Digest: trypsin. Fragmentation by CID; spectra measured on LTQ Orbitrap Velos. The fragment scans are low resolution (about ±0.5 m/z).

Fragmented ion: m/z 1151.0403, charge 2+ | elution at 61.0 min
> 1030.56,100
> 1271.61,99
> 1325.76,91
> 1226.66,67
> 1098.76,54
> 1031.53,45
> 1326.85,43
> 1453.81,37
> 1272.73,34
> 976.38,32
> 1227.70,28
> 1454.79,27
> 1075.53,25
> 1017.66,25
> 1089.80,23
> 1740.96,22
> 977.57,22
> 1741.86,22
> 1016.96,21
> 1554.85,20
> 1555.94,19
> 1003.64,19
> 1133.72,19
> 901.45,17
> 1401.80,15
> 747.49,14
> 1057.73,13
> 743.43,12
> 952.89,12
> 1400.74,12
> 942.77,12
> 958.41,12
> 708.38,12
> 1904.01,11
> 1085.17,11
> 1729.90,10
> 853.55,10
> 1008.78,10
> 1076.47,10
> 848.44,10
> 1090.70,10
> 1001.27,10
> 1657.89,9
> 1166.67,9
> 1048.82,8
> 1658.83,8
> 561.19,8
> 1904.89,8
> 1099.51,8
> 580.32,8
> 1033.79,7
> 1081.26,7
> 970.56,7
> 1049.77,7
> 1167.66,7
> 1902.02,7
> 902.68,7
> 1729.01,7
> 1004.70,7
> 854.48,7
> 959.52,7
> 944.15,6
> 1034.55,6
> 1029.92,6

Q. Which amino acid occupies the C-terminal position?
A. Serine, i.e. S.

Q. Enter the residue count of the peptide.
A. Number of residues: 19.

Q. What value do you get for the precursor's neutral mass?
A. Multiplying (m/z − 1.00728) by 2 gives a neutral mass of 2300.066 Da.

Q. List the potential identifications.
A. MVENVAKEEPVVQTWYEYS, confident, 99%

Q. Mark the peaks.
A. y4 at 561.19, y5 at 747.49, y6 at 848.44, b8 at 901.45, y7-H2O at 958.41, y7 at 976.38, y7 isotope at 977.57, b9 at 1030.56, b9 isotope at 1031.53, y8 at 1075.53, y8 isotope at 1076.47, b18++ at 1098.76, b11 at 1226.66, b11 isotope at 1227.70, y10 at 1271.61, y10 isotope at 1272.73, b12 at 1325.76, b12 isotope at 1326.85, y11 at 1400.74, b13 at 1453.81, b13 isotope at 1454.79, b14 at 1554.85, b14 isotope at 1555.94, y13 at 1657.89, y13 isotope at 1658.83, y14 at 1729.01, b15 at 1740.96, b15 isotope at 1741.86, b16 at 1904.01, b16 isotope at 1904.89

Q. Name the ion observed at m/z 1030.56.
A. The ion b9 gives the peak at m/z 1030.56; it corresponds to the first 9 residues (MVENVAKEE), charge 1+.

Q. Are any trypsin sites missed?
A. The enzyme failed to cut after K7, giving a count of 1.